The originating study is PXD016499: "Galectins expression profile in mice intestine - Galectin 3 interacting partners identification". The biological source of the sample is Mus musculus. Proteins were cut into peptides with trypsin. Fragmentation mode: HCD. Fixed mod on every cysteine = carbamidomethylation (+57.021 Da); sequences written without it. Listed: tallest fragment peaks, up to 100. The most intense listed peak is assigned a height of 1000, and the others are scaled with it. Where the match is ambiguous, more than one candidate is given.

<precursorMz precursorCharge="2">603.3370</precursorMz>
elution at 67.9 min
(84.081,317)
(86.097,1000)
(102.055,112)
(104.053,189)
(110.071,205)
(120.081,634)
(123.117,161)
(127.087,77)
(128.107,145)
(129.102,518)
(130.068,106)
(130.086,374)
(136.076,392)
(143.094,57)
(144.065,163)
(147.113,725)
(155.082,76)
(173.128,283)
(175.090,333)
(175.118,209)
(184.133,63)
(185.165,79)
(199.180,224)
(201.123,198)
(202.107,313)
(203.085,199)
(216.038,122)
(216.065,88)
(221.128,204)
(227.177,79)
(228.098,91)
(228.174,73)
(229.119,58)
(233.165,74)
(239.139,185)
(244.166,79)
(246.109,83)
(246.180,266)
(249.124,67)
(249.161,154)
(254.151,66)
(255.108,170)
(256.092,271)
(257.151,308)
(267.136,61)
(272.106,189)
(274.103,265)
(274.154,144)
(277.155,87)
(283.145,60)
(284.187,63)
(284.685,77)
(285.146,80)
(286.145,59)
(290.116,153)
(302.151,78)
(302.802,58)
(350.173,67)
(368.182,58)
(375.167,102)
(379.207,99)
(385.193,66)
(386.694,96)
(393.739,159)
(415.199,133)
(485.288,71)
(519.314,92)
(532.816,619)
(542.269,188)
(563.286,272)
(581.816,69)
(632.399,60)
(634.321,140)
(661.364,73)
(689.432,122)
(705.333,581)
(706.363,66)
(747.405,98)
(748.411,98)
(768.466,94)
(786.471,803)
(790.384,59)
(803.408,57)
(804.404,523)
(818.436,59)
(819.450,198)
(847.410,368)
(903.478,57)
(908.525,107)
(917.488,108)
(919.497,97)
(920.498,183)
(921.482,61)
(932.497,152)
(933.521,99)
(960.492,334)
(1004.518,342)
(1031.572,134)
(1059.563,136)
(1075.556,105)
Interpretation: (+26.02)-DRPFFTGLVK
Match probability: 70%
Precursor neutral mass: 1204.659 Da
Identified fragments:
m/z 84.08: immonium K-NH3
m/z 86.10: immonium L/I
m/z 120.08: immonium F
m/z 129.10: y1-H2O
m/z 130.09: y1-NH3
m/z 147.11: y1
m/z 246.18: y2
m/z 386.69: b6-H2O²⁺
m/z 415.20: b7-H2O²⁺
m/z 532.82: y9²⁺
m/z 542.27: b4
m/z 790.38: b6
m/z 847.41: b7
m/z 908.53: y8
m/z 932.50: a8
m/z 960.49: b8
m/z 1031.57: a9
m/z 1059.56: b9